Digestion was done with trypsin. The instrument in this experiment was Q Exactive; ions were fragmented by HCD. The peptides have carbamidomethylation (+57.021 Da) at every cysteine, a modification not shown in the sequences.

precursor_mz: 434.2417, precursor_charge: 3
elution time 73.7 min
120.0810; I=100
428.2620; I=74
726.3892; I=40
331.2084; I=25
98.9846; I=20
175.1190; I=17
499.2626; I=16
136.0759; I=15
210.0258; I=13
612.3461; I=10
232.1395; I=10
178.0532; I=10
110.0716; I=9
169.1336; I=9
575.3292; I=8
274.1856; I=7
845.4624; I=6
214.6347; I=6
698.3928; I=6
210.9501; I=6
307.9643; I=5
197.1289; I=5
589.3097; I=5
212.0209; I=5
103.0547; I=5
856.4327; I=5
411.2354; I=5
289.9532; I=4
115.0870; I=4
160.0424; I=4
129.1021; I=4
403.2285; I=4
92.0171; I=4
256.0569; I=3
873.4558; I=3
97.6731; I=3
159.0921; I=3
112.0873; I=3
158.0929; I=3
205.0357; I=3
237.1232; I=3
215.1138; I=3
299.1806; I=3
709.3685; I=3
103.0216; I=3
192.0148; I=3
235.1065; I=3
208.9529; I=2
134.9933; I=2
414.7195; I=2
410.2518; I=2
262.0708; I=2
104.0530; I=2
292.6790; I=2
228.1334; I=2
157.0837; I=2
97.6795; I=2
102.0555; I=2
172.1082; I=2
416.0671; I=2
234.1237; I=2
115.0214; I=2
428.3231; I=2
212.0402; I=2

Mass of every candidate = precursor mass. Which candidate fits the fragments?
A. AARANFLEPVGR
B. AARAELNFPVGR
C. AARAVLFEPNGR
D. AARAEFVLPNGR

B; AARAELNFPVGR. b and y ions that find a matching peak: 7 for A, 11 for B, 3 for C and 4 for D.

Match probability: 0.99
Annotated peaks: immonium F (120.0810) | y4 (428.2620) | b7 (726.3892) | y3 (331.2084) | y1 (175.1190) | b5 (499.2626) | b6 (612.3461) | y2 (232.1395) | internal-PV-CO (169.1336) | y5 (575.3292) | a8 (845.4624) | y4^2 (214.6347) | a7 (698.3928) | internal-PV (197.1289) | b8-NH3 (856.4327) | y4-NH3 (411.2354) | a2 (115.0870) | b8 (873.4558) | immonium R-NH3 (112.0873) | y1-NH3 (158.0929) | y2-NH3 (215.1138) | b3 (299.1806) | b7-NH3 (709.3685) | y4-H2O (410.2518) | internal-LN (228.1334) | immonium E (102.0555)